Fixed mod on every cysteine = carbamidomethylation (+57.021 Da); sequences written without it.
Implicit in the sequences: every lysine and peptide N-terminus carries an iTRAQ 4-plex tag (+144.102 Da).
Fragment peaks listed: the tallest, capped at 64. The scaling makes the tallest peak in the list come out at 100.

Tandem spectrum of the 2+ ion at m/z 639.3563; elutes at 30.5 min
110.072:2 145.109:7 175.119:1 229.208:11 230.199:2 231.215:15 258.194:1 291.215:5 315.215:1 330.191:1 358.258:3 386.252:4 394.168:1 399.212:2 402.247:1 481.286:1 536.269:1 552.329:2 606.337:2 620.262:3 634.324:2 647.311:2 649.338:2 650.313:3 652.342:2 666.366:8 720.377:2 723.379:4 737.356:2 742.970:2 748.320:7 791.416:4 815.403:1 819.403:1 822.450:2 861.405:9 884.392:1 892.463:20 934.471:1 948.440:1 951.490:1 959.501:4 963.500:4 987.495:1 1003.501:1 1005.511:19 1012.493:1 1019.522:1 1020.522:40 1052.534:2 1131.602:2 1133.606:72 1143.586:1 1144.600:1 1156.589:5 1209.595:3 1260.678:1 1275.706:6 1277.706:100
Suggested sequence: IGAPENAPAK, carrying a sodium ion in place of a proton (+21.982 Da) at an undetermined site (confidence 90%)
Measured neutral mass: 1276.698 Da
Labelled peaks: 1277.706: p+, 1020.522: y9+, 892.463: y7+, 145.109: cleaved tag, 291.215: y1+, 959.501: a9+, 791.416: a7+, 386.252: b3+, 963.500: y8+, 358.258: a3+, 606.337: a5+, 230.199: a1+, 634.324: b5+, 258.194: b1+, 987.495: b9+, 819.403: b7+, 315.215: b2+, 1003.501: y9-NH3+

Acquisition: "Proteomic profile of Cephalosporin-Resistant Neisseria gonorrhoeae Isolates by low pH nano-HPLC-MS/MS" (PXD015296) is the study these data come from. The material is from Neisseria gonorrhoeae. The sample: material: cells; medium: GC agar; time: 20 h growth; extract: whole-cell lysate, tryptic peptides; itraq channels: reference strain ATCC 49226 (114) and three cephalosporin-resistant clinical isolates (115, 116, 117). The proteins were cleaved with trypsin. Recorded on Q Exactive.